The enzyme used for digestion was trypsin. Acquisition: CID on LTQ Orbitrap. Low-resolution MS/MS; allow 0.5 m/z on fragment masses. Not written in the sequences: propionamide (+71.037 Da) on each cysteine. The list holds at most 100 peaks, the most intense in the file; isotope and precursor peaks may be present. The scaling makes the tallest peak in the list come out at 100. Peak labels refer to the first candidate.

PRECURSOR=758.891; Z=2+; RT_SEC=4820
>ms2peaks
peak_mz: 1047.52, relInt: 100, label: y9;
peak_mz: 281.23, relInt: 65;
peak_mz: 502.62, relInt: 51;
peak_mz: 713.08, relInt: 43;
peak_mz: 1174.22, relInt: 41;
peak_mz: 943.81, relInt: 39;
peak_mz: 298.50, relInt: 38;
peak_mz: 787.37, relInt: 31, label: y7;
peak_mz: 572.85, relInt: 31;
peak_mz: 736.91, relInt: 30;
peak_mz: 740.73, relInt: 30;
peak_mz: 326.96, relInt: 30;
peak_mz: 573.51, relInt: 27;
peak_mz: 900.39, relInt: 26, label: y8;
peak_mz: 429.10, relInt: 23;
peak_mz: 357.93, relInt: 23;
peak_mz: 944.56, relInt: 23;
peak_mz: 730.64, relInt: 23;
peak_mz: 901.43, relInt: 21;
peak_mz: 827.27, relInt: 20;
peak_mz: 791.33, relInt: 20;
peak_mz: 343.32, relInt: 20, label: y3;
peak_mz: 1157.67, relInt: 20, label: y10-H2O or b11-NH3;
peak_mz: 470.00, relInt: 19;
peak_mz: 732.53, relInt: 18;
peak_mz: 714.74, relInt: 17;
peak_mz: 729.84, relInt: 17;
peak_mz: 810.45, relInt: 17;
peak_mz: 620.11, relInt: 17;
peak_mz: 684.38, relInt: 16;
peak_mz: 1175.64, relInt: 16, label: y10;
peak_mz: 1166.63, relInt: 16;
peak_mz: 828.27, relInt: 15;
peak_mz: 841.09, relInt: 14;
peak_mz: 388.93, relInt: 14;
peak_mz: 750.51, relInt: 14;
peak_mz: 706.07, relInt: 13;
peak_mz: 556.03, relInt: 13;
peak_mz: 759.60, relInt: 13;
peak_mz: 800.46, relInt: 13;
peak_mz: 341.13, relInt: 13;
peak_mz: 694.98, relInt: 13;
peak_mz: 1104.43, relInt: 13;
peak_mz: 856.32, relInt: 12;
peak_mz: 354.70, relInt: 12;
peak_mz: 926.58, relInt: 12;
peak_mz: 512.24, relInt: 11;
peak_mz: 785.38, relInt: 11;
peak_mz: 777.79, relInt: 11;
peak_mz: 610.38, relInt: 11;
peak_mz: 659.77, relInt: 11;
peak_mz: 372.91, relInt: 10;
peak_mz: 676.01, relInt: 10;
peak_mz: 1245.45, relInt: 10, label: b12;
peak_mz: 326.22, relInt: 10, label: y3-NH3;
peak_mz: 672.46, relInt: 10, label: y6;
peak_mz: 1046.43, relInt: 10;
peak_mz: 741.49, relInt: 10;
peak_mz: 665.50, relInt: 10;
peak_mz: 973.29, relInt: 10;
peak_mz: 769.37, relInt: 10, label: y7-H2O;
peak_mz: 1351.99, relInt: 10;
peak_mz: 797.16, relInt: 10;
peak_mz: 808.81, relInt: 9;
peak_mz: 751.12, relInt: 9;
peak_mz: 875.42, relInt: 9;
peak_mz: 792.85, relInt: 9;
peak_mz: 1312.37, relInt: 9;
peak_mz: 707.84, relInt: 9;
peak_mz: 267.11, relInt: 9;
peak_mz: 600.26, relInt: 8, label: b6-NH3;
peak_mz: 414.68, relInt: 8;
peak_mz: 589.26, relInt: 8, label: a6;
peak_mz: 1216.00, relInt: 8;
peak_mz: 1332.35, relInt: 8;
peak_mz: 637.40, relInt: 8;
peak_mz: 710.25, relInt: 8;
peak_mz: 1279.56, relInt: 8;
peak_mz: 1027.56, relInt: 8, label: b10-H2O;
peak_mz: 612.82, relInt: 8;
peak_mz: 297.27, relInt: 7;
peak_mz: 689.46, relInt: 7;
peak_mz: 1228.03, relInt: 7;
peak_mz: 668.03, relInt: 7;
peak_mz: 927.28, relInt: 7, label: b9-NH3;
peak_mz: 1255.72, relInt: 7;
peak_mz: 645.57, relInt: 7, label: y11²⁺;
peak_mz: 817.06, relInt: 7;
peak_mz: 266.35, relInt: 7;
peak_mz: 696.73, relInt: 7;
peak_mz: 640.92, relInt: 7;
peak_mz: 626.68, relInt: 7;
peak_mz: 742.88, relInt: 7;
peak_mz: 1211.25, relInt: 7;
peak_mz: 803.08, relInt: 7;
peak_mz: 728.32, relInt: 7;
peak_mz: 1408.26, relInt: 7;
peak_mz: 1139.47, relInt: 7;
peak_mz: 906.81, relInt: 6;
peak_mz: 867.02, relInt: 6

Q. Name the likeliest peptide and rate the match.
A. VAGNQFLDVTEAPR (prob. 99%)

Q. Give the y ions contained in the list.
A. y3, y6, y7, y8, y9, y10 and y11.